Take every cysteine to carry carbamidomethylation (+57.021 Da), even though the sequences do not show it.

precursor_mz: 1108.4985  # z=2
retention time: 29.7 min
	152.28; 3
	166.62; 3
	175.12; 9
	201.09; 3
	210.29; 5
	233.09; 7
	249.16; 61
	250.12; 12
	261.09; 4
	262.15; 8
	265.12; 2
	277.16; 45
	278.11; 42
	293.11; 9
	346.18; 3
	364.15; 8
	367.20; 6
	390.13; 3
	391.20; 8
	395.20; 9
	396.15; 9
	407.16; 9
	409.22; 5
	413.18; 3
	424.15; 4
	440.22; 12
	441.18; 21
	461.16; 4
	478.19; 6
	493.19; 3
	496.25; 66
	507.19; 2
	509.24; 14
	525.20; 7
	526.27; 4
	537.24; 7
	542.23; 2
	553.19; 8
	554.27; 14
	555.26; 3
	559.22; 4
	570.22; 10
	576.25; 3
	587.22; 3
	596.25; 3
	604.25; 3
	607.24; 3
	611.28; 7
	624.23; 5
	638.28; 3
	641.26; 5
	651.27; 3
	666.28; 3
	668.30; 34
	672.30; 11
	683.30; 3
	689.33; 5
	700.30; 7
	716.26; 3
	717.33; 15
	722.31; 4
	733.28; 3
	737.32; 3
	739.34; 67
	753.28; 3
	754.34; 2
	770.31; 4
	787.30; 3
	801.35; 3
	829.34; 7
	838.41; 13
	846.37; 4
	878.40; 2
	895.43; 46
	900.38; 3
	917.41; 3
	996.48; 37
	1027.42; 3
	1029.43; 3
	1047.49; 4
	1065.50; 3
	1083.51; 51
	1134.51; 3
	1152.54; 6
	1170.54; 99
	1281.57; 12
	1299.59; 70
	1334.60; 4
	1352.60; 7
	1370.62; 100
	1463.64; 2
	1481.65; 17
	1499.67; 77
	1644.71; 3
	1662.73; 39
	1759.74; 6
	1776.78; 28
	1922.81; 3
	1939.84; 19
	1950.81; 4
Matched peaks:
ion	m/z
y1	175.12
y2	262.15
y3	409.22
y4	496.25
y5	611.28
y6	668.30
y7	739.34
y8	838.41
y9	895.43
y10	996.48
y11	1083.51
y12	1170.54
y13	1299.59
y14	1370.62
y15	1499.67
y16	1662.73
y17	1776.78
y18	1939.84
b2	277.16
b3	440.22
b4	554.27
b5	717.33
b6	846.37
b7	917.41
y6-NH3	651.27
y7-NH3	722.31
y9-NH3	878.40
y11-H2O	1065.50
y12-H2O	1152.54
y13-H2O	1281.57
y14-H2O	1352.60
y15-H2O	1481.65
y16-H2O	1644.71
y17-NH3	1759.74
y18-NH3	1922.81
b4-NH3	537.24
b5-NH3	700.30
b6-NH3	829.34
b7-NH3	900.38
a2	249.16
a5	689.33
internal EA	201.09
internal YN-CO	250.12
internal YE-CO	265.12
internal YN	278.11
internal YE	293.11
internal YEA	364.15
internal IYN	391.20
internal NYE	407.16
internal YNY	441.18
internal YEAE	493.19
internal YNYE	570.22
Putative peptide: YIYNYEAESSTGVAGDSFSR 0.99
PTMs: none
Elemental formula: C97H138N24O36
Monoisotopic mass: 2214.9706 Da
Precursor mass error: +5.4 ppm
Matched intensity: 85%
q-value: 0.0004
Protein: Apolipoprotein B-100 (APOB, A0A8M1F8I6)
Location: 45-64
Observed mass: 2214.982 Da

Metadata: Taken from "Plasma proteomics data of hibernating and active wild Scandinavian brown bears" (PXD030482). Organism of origin: Ursus arctos arctos. Plasma proteomics of wild subadult Scandinavian brown bears sampled during hibernation (winter) and in the active state (summer). Paired winter and summer samples from the same bears allow identification of proteins linked to hibernation physiology. The sample: material: blood plasma (EDTA); extract: 50K MWCO filter permeate. Digestion of the proteins employed trypsin. Spectra were recorded on Q Exactive HF using HCD fragmentation.